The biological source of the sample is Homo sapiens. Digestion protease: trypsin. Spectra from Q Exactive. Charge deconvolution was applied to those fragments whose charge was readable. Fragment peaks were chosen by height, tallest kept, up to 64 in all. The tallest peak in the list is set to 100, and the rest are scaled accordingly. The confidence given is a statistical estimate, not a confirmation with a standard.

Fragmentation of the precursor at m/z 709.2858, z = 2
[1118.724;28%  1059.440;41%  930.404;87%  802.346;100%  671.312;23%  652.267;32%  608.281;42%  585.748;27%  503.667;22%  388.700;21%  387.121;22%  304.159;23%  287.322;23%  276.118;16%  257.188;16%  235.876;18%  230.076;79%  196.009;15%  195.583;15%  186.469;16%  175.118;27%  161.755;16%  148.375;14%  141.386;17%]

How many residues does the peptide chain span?
Its length is 11 residues.

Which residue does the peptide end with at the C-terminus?
The residue is arginine (R).

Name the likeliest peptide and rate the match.
NDEEQMETHER
Confidence in the match: 0.99
Next best: none

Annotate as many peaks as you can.
175.12 y1, 304.16 y2, 671.31 y5, 802.35 y6, 930.40 y7, 1059.44 y8, 652.27 y10 2+, 230.08 b2, 585.75 y9-H2O 2+

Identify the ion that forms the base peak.
m/z 802.346 is identified as y6, representing the last 6 residues (METHER), charge 1+.

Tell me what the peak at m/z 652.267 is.
The signal at m/z 652.267 is annotated y10 2+: the last 10 residues (DEEQMETHER), charge 2+.